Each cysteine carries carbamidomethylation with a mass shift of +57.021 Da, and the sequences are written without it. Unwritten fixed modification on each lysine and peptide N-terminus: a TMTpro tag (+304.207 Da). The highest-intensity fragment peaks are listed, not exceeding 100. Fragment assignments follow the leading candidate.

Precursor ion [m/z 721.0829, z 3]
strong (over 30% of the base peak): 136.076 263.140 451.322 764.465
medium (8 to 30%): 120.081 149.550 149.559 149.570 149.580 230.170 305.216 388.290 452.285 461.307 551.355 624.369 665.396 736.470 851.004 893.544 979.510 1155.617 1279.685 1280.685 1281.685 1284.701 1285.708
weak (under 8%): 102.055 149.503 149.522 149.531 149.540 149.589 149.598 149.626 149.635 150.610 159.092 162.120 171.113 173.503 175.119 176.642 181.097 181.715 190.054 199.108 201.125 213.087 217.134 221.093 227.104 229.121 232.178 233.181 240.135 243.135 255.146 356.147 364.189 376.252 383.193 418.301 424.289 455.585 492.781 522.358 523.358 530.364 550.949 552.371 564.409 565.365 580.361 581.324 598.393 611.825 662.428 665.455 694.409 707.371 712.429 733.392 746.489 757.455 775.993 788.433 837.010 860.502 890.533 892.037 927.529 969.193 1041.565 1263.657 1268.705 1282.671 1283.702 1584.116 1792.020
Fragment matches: 263.140 y2, 364.189 y3, 893.544 y5, 452.285 b1, 551.355 b2, 665.396 b4, 764.465 b5, 927.529 b6, 1041.565 b8, 1155.617 b9, 1268.705 b10, 851.004 b11²⁺, 890.533 b12-H2O²⁺, 424.289 a1, 523.358 a2, 736.470 a5, 120.081 imm. F, 136.076 imm. Y, 305.216 cleaved tag
Top candidate: FVGGVYGGNIKPTPF
Conf.: 99%
Elemental formula: C91[13C]14H159N19[15N]4O25; Precursor error: +1.9 ppm; Intensity explained: 41%; Bonds covered: 11 of 14; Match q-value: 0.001; From protein: Pre-mRNA-splicing factor 38A (Prpf38a, Q4FK66); Protein positions: 56-70; Precursor neutral mass: 2160.227 Da; Order not fixed by the main ion series: P14-F15

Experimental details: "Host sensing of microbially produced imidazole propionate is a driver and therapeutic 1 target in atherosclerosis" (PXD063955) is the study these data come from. The sample material stems from Mus musculus. The protease here was trypsin. Mass spectrometer: Orbitrap Fusion. Fragmentation method: HCD.